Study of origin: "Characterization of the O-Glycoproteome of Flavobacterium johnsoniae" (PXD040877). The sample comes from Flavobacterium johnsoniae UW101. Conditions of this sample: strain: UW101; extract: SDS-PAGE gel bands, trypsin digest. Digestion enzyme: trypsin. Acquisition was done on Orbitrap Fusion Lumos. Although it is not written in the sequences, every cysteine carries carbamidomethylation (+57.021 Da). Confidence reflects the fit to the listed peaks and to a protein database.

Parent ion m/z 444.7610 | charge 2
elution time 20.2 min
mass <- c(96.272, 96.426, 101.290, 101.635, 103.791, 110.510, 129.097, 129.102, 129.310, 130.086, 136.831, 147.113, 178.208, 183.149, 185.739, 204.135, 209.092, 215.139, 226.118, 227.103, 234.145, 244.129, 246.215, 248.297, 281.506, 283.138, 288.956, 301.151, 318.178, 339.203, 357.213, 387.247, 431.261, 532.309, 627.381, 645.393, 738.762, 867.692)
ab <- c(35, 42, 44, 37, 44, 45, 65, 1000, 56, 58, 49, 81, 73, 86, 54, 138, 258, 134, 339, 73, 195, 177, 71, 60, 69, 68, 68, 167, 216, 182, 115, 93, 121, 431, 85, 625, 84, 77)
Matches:
  DKLTLNGK 0.99
Mods: none
Calculated mass: 887.5076 Da
Backbone bonds with an ion: 7 of 7
Taxon: Flavobacterium johnsoniae
Observed mass: 887.507 Da
Order not shown by the fragments: none
Ion assignments:
129.102 → y1-H2O
645.393 → y6
532.309 → y5
226.118 → b2-H2O
318.178 → y3
339.203 → b3-H2O
244.129 → b2
301.151 → y3-NH3
204.135 → y2
215.139 → int LT
431.261 → y4
357.213 → b3
387.247 → y7^2
627.381 → y6-H2O
147.113 → y1
227.103 → b2-NH3
130.086 → y1-NH3